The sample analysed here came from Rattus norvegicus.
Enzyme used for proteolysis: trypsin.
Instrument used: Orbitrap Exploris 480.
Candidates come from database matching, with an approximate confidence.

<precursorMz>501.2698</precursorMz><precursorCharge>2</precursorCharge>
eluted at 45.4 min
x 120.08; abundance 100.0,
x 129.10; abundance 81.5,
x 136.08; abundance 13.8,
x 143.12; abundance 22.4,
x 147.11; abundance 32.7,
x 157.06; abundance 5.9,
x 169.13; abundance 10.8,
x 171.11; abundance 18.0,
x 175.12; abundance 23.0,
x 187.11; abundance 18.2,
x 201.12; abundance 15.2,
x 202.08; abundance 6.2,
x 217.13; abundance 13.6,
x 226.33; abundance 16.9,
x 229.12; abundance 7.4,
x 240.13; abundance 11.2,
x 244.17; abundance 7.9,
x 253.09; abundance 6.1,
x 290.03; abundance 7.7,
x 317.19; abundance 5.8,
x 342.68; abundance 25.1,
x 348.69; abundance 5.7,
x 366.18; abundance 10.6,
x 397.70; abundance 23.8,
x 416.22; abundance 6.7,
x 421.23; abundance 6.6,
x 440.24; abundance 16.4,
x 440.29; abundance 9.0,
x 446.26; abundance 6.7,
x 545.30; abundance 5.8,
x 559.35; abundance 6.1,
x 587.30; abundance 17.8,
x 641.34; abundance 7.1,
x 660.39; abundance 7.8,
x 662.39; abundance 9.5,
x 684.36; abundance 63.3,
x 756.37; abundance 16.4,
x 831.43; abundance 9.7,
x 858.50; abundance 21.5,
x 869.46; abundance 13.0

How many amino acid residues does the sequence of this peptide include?
Its length is 8 residues.

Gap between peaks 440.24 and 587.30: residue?
Gap of 147.06 observed, consistent with residue mass 147.07 for phenylalanine (F).

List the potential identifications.
GLFPFHQR
Assignment confidence: 99%

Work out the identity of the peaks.
| m/z | ion |
|---|---|
| 120.08 | immonium F |
| 684.36 | y5 |
| 342.68 | y5^2+ |
| 175.12 | y1 |
| 143.12 | a2 |
| 171.11 | b2 |
| 587.30 | y4 |
| 440.24 | y3 |
| 831.43 | y6 |
| 416.22 | y6^2+ |

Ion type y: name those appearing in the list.
y1, y3, y4, y5 and y6.

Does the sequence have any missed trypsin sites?
Missed cleavages: none.